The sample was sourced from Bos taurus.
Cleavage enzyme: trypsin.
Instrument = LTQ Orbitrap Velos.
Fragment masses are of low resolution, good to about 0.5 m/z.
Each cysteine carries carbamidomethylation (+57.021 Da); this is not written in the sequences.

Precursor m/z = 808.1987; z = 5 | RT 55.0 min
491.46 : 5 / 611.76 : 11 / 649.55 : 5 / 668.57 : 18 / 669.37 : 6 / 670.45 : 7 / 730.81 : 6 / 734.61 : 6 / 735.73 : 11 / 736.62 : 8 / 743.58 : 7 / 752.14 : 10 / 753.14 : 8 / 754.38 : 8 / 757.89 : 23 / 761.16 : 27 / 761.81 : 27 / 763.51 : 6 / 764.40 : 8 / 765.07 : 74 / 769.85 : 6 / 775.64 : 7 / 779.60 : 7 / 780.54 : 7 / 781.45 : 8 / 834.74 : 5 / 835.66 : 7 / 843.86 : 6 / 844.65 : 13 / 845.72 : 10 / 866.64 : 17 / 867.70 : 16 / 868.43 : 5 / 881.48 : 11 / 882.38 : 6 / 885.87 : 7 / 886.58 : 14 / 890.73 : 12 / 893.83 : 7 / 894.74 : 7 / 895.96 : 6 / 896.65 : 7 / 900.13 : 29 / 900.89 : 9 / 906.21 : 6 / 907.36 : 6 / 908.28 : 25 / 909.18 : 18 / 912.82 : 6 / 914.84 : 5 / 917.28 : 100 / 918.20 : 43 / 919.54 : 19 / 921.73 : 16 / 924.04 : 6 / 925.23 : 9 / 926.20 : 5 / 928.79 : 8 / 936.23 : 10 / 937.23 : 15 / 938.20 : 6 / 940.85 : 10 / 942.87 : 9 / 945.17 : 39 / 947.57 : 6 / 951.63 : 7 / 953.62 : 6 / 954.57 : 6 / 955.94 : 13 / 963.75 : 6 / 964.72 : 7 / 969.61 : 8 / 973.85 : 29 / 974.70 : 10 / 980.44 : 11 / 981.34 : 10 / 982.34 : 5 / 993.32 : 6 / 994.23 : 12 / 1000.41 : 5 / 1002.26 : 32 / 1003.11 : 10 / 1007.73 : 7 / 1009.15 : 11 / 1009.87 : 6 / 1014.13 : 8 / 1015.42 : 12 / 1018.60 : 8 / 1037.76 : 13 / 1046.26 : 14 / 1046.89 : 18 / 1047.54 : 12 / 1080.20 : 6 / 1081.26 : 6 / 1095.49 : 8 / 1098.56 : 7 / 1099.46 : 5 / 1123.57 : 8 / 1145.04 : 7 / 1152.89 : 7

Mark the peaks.
y7+ at 881.48 | y14++ at 866.64 | y15++ at 917.28 | y17++ at 1002.26 | b6+ at 670.45 | b8+ at 886.58 | b10+ at 1098.56 | y7+ 13C at 882.38 | b10+ 13C at 1099.46

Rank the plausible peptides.
FAHTNVESLVNKYDDDGEGITLFRPSHLTNKFEDK (prob. 99%)

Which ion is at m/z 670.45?
The annotation at m/z 670.45 is b6+, which stands for the first 6 residues (FAHTNV), charge 1+.

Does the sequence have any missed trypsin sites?
Count: 2. Location: after K12 and K31.

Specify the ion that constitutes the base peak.
m/z 917.28 corresponds to y15++, i.e. the last 15 residues (TLFRPSHLTNKFEDK), charge 2+.

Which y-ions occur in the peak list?
y7, y14, y15 and y17.